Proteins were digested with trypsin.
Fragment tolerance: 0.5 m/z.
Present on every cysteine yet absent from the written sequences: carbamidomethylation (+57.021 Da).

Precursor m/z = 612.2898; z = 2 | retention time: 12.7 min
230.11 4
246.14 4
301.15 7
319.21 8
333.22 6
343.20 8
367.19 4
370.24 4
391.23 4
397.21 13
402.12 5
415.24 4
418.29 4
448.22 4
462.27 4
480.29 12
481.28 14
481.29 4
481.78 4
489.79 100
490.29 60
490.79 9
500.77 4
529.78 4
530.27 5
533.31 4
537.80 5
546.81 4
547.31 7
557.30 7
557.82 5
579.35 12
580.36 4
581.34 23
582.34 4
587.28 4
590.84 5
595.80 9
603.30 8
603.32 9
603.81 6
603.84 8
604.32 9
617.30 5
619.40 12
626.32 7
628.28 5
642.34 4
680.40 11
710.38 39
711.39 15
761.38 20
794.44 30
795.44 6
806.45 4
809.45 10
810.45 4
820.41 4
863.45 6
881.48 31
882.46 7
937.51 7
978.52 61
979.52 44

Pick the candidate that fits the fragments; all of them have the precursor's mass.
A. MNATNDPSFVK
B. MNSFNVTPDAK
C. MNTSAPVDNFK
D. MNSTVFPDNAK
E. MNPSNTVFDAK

E, that is, MNPSNTVFDAK. Looking at matched b and y ions, we get 7 for A, 7 for B, 4 for C, 7 for D and 12 for E.

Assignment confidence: 0.99
Peak labels: 333.22 (y3) | 480.29 (y4) | 579.35 (y5) | 680.40 (y6) | 794.44 (y7) | 881.48 (y8) | 978.52 (y9) | 489.79 (y9++) | 546.81 (y10++) | 246.14 (b2) | 343.20 (b3) | 462.27 (y4-H2O) | 628.28 (b6-NH3) | 402.12 (a4) | 617.30 (a6) | 603.32 (parent-H2O++) | 580.36 (y5 isotope) | 795.44 (y7 isotope) | 882.46 (y8 isotope) | 979.52 (y9 isotope)